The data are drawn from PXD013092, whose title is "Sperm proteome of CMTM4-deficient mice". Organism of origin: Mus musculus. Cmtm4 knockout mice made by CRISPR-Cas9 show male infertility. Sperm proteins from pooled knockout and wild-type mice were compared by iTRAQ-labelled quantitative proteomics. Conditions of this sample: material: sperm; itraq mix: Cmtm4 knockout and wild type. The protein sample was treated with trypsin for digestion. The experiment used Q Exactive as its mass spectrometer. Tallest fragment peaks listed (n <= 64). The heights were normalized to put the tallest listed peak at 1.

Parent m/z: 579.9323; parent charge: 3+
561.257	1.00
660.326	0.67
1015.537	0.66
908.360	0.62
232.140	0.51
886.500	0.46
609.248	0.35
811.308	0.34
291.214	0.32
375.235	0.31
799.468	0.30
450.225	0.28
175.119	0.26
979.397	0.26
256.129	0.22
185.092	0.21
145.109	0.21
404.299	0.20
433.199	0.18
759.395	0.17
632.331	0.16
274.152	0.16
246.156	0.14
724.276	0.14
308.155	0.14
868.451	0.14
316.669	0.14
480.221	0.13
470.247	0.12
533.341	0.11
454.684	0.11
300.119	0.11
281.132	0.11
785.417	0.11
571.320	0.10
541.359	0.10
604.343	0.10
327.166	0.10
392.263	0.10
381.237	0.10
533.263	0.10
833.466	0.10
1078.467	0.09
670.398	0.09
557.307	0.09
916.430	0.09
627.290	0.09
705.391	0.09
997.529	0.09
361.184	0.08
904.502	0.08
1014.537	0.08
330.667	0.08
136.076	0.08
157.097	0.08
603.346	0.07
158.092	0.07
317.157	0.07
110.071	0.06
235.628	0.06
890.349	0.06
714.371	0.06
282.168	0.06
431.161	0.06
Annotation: [(175.12, "y1+ +R"), (232.14, "y2+ +G"), (609.25, "y5+ +MMD"), (724.28, "y6+ +D"), (811.31, "y7+ +S"), (908.36, "y8+ +P"), (454.68, "y8++"), (979.40, "y9+ +A"), (1078.47, "y10+ +V"), (433.20, "b3+ +(itraq4)-AGC(cam)"), (561.26, "b4+ +Q"), (660.33, "b5+ +V"), (759.40, "b6+ +V"), (158.09, "y1-NH3+"), (890.35, "y8-H2O+"), (533.26, "a4+"), (632.33, "a5+"), (157.10, "int PS-CO"), (185.09, "int PS"), (256.13, "int APS"), (300.12, "int PSD"), (431.16, "int PSDM"), (145.11, "intact tag")]
Match: (itraq4)-AGC(cam)QVVAPSDMMDGR
P(correct): 99%
Precursor error: -0.9 ppm | Share of listed intensity explained: 50% | Source protein: Delta-aminolevulinic acid dehydratase (Alad, P10518) | Position in protein: 160-174 | Organism: Mus musculus | Order not shown by the fragments: A1-C3, M11-D13